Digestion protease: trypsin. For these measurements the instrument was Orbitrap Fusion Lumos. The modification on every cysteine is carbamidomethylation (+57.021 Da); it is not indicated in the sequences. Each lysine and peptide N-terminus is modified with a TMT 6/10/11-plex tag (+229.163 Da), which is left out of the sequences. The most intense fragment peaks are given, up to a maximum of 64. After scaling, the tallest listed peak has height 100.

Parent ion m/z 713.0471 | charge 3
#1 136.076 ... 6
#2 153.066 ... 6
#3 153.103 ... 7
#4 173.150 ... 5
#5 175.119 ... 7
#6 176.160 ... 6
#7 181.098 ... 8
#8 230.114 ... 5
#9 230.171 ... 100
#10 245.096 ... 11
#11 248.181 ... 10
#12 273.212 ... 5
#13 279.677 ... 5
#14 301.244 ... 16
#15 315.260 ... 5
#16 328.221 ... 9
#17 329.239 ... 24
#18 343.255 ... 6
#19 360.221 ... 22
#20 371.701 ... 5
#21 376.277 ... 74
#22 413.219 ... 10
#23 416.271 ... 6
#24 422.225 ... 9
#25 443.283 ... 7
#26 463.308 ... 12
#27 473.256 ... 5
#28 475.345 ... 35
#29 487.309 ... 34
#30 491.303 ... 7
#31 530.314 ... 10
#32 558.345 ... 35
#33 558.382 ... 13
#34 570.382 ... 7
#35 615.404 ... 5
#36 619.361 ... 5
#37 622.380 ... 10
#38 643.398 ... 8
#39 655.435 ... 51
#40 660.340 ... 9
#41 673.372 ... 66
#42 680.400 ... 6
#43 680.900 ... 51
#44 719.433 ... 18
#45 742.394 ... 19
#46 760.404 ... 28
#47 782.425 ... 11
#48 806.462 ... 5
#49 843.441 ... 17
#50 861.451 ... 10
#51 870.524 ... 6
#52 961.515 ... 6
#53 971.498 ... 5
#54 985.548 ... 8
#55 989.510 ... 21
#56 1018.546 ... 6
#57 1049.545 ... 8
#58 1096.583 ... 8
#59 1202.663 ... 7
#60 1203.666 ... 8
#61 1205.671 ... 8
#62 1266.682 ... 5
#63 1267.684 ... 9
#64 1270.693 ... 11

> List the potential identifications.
{"VSAADSTQVDGGTPM(+15.99)VK": 0.99}

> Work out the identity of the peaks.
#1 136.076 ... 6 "?"
#2 153.066 ... 6 "?"
#3 153.103 ... 7 "?"
#4 173.150 ... 5 "?"
#5 175.119 ... 7 "?"
#6 176.160 ... 6 "?"
#7 181.098 ... 8 "?"
#8 230.114 ... 5 "int(TQ)"
#9 230.171 ... 100 "cleaved tag"
#10 245.096 ... 11 "int(PM(+15.99))"
#11 248.181 ... 10 "?"
#12 273.212 ... 5 "?"
#13 279.677 ... 5 "?"
#14 301.244 ... 16 "a1"
#15 315.260 ... 5 "?"
#16 328.221 ... 9 "y4-CH4SO^2+"
#17 329.239 ... 24 "b1"
#18 343.255 ... 6 "?"
#19 360.221 ... 22 "y4^2+"
#20 371.701 ... 5 "?"
#21 376.277 ... 74 "y1"
#22 413.219 ... 10 "?"
#23 416.271 ... 6 "b2"
#24 422.225 ... 9 "?"
#25 443.283 ... 7 "?"
#26 463.308 ... 12 "?"
#27 473.256 ... 5 "?"
#28 475.345 ... 35 "y2"
#29 487.309 ... 34 "b3"
#30 491.303 ... 7 "?"
#31 530.314 ... 10 "?"
#32 558.345 ... 35 "b4"
#33 558.382 ... 13 "y3-CH4SO"
#34 570.382 ... 7 "?"
#35 615.404 ... 5 "?"
#36 619.361 ... 5 "?"
#37 622.380 ... 10 "y3"
#38 643.398 ... 8 "?"
#39 655.435 ... 51 "y4-CH4SO"
#40 660.340 ... 9 "?"
#41 673.372 ... 66 "b5"
#42 680.400 ... 6 "?"
#43 680.900 ... 51 "?"
#44 719.433 ... 18 "y4"
#45 742.394 ... 19 "b6-H2O"
#46 760.404 ... 28 "b6"
#47 782.425 ... 11 "?"
#48 806.462 ... 5 "?"
#49 843.441 ... 17 "b7-H2O"
#50 861.451 ... 10 "b7"
#51 870.524 ... 6 "y7-CH4SO"
#52 961.515 ... 6 "a8"
#53 971.498 ... 5 "b8-H2O"
#54 985.548 ... 8 "y8-CH4SO"
#55 989.510 ... 21 "b8"
#56 1018.546 ... 6 "?"
#57 1049.545 ... 8 "y8"
#58 1096.583 ... 8 "?"
#59 1202.663 ... 7 "?"
#60 1203.666 ... 8 "?"
#61 1205.671 ... 8 "?"
#62 1266.682 ... 5 "?"
#63 1267.684 ... 9 "?"
#64 1270.693 ... 11 "?"
Likely interfering peptide: VNSIYQDK, 2+, precursor 712.91. Ions: b2 443.28, y2 491.30, b3 530.31, y3 619.36, b4 643.40, y4 782.43, b5 806.46, y7 1096.58